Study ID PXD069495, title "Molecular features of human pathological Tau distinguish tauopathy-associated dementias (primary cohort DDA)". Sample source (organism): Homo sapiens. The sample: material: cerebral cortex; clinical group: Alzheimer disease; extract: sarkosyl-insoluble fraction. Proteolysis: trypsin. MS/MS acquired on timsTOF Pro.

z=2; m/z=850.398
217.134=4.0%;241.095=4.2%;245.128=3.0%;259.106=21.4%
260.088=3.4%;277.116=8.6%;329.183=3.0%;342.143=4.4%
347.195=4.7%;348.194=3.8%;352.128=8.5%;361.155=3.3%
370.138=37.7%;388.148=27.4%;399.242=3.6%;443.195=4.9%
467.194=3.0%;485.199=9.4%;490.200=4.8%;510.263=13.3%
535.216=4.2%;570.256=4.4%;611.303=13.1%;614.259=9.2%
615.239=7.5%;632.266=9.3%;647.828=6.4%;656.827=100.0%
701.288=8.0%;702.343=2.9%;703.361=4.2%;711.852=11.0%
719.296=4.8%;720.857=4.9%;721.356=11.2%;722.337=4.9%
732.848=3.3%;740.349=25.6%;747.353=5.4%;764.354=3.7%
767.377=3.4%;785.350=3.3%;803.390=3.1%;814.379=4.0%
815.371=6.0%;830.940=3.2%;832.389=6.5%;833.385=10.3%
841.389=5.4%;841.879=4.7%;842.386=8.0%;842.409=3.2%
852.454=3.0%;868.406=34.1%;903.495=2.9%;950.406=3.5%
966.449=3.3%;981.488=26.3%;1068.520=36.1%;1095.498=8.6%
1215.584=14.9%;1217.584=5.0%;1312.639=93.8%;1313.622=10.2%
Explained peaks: internal PF-CO = 217.134, internal PF = 245.128, b3 = 260.088, y3-H2O = 329.183, y3 = 347.195, internal FSL = 348.194, b4-H2O = 370.138, b4 = 388.148, b5-H2O = 467.194, b5 = 485.199, y4 = 510.263, y5 = 611.303, b6-H2O = 614.259, b6-NH3 = 615.239, b6 = 632.266, y11-H2O 2+ = 647.828, y11 2+ = 656.827, b7-H2O = 701.288, internal PFSLQE = 702.343, y12-H2O 2+ = 711.852, b7 = 719.296, y12 2+ = 720.857, y6-H2O = 722.337, y6 = 740.349, b8-H2O = 814.379, b8-NH3 = 815.371, b8 = 832.389, parent-H2O 2+ = 841.389, parent-NH3 2+ = 841.879, parent-NH3 2+ M+1 = 842.386, y7 = 868.406, y8 = 981.488, y9 = 1068.520, y10 = 1215.584, y11 = 1312.639
Likeliest peptide: GDSQPFSLQETYEAK
Confidence in the match: 99%
Modifications: none | Elemental formula: C74H110N18O28 | Calculated monoisotopic mass: 1698.7737 Da | Bonds covered: 10 of 14 | Neutral mass: 1698.781 Da